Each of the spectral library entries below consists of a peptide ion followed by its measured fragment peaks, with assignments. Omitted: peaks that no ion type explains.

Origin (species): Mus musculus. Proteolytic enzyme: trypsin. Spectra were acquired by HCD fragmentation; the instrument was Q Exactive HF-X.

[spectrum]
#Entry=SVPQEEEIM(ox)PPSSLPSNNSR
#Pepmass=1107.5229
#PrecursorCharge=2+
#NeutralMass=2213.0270
m/e          int          assignment
175.1191     1            y1
226.1185     9            PQ internal
262.1521     1            y2
355.1608     12           PQE internal
376.1956     2            y3
484.2033     11           PQEE internal
523.2560     1            b5-H2O
578.2913     2            y11^2
613.2448     15           PQEEE internal
652.2960     2            b6-H2O
657.2931     1            y6-NH3
674.3211     38           y6
726.3304     11           PQEEEI internal
781.3414     6            b7-H2O
787.4068     5            y7
799.3442     1            b7
894.4187     4            b8-H2O
912.4282     2            b8
961.4688     3            y9
982.4691     4            y18-CH4SO^2
1005.4643    2            y18-H2O^2
1005.9600    3            y18-NH3^2
1014.4695    14           y18^2
1041.4572    6            b9-H2O
1058.5225    7            y10
1137.5690    3            y11-H2O
1138.5502    5            y11-NH3
1155.5752    100          y11
1238.6168    6            y12-CH4SO
1302.6115    20           y12
1415.6934    7            y13
1480.7371    2            y14-CH4SO
1544.7386    5            y14
1609.7739    1            y15-CH4SO
1673.7760    4            y15
Confidence: almost certain